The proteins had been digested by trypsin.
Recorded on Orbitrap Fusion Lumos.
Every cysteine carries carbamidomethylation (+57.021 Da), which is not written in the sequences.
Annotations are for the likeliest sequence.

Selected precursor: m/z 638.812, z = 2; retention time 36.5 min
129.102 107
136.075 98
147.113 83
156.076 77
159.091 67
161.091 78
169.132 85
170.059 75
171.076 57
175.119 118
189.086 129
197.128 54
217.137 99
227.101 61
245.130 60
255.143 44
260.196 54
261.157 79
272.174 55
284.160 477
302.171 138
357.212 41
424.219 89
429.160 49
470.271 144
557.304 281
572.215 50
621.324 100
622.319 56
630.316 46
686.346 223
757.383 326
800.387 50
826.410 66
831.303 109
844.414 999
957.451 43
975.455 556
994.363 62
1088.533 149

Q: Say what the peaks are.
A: y(1) at 175.119, y(2) at 272.174, y(4) at 470.271, y(5) at 557.304, y(6) at 686.346, y(7) at 757.383, y(8) at 844.414, y(9) at 975.455, y(10) at 1088.533, b(2) at 189.086, b(3) at 302.171, y(2)-17 at 255.143, y(8)-18 at 826.410, y(9)-18 at 957.451, b(2)-18 at 171.076, b(3)-18 at 284.160, a(2) at 161.091, int(LM-28) at 217.137, int(LM) at 245.130

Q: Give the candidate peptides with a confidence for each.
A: TSLMSAESPTPR
Probability correct: 0.99

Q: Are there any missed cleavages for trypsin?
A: None were missed.

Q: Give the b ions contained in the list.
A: b2 and b3.

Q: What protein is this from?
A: Presenilin-2 (PSEN2, P49810), residues 18 to 29.

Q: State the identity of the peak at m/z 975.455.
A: The identity of the m/z 975.455 peak is y(9): the last 9 residues (MSAESPTPR), charge 1+.